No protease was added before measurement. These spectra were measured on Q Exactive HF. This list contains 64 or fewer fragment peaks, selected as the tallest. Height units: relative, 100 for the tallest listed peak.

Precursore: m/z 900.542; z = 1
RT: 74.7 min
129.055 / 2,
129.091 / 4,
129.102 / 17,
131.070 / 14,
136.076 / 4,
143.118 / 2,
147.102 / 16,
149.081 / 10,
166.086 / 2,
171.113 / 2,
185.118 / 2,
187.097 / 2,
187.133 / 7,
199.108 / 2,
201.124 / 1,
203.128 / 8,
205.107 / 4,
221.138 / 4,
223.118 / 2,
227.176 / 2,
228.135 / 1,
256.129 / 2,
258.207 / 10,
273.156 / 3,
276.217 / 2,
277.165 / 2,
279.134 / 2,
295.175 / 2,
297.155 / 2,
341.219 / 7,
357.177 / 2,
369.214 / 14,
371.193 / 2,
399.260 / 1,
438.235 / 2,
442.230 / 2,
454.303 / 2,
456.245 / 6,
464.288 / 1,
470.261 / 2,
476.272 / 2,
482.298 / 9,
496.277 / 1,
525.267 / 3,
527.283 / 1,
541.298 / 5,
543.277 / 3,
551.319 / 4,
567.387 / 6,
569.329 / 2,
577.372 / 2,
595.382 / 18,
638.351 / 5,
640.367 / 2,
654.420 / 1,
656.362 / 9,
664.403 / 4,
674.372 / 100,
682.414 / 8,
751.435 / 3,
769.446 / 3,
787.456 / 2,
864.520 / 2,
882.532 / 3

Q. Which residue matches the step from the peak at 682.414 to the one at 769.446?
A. The distance between the peaks is 87.032, which fits the residue mass of serine (S), 87.032.

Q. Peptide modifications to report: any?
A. No, none.

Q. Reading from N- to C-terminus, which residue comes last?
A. L/I (leucine or isoleucine).

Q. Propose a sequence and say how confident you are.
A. LLPTGLSSL
Assignment confidence: high, 98%

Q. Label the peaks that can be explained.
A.
476.272: y5
674.372: y7
787.456: y8
227.176: b2
482.298: b5
595.382: b6
682.414: b7
769.446: b8
201.124: y2-H2O
656.362: y7-H2O
464.288: b5-H2O
577.372: b6-H2O
664.403: b7-H2O
751.435: b8-H2O
454.303: a5
567.387: a6
654.420: a7
882.532: parent-H2O
143.118: int(GL-CO)
171.113: int(GL)
199.108: int(PT)
256.129: int(PTG)
369.214: int(LPTG)
456.245: int(PTGLS)
543.277: int(PTGLSS)

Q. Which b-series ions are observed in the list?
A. b2, b5, b6, b7 and b8.